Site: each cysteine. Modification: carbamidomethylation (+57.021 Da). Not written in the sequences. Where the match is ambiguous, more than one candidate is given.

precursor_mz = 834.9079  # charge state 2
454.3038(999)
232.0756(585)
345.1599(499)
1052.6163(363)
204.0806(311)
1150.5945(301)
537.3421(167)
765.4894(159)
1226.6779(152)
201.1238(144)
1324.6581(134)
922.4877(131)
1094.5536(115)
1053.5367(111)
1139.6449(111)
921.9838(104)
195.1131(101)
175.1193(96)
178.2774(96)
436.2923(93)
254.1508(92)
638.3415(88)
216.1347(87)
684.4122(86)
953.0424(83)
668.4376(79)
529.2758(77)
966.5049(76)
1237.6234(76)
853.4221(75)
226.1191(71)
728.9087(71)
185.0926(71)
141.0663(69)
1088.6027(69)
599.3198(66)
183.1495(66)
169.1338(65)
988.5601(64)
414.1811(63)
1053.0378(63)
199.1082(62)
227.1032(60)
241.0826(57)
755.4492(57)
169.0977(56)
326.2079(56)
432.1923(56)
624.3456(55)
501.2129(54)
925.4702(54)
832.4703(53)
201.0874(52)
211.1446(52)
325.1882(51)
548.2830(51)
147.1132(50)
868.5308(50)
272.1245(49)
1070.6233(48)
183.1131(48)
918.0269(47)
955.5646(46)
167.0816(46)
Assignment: CALSSPSLAFT[+79.9663]PPIK, almost certain
Modified residues: phosphorylation on T11 | Chemical formula: C72H118N17O24PS | Theoretical neutral mass: 1667.7994 Da | Precursor mass error: +1.1 ppm | Share of listed intensity explained: 68% | Residues the ladder does not order: C1-A2, A9-T11, P12-I14
Assigned peaks:
454.3038(999) "y4"
232.0756(585) "b2"
345.1599(499) "b3"
1052.6163(363) "y10-H3PO4"
204.0806(311) "a2"
1150.5945(301) "y10"
537.3421(167) "y5-H3PO4"
765.4894(159) "?"
1226.6779(152) "y12-H3PO4"
201.1238(144) "int. LS"
1324.6581(134) "y12"
922.4877(131) "?"
1094.5536(115) "?"
1053.5367(111) "y9"
1139.6449(111) "y11-H3PO4"
921.9838(104) "?"
195.1131(101) "int. PP"
175.1193(96) "?"
178.2774(96) "?"
436.2923(93) "y4-H2O"
254.1508(92) "?"
638.3415(88) "?"
216.1347(87) "?"
684.4122(86) "y6-H3PO4"
953.0424(83) "?"
668.4376(79) "?"
529.2758(77) "?"
966.5049(76) "y8"
1237.6234(76) "y11"
853.4221(75) "y7"
226.1191(71) "?"
728.9087(71) "?"
185.0926(71) "int. SP"
141.0663(69) "?"
1088.6027(69) "?"
599.3198(66) "?"
183.1495(66) "int. PI-CO"
169.1338(65) "?"
988.5601(64) "?"
414.1811(63) "b4-H2O"
1053.0378(63) "?"
199.1082(62) "?"
227.1032(60) "?"
241.0826(57) "?"
755.4492(57) "y7-H3PO4"
169.0977(56) "?"
326.2079(56) "?"
432.1923(56) "b4"
624.3456(55) "?"
501.2129(54) "b5-H2O"
925.4702(54) "?"
832.4703(53) "?"
201.0874(52) "?"
211.1446(52) "int. PI"
325.1882(51) "?"
548.2830(51) "?"
147.1132(50) "y1"
868.5308(50) "y8-H3PO4"
272.1245(49) "int. SSP"
1070.6233(48) "?"
183.1131(48) "int. LS-H2O"
918.0269(47) "?"
955.5646(46) "y9-H3PO4"
167.0816(46) "int. SP-H2O"

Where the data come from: The study covers Saccharomyces cerevisiae and Homo sapiens. Recorded for this sample: extract: phosphopeptides (Fe(III)-IMAC enrichment). Source instrument: Orbitrap Fusion Lumos.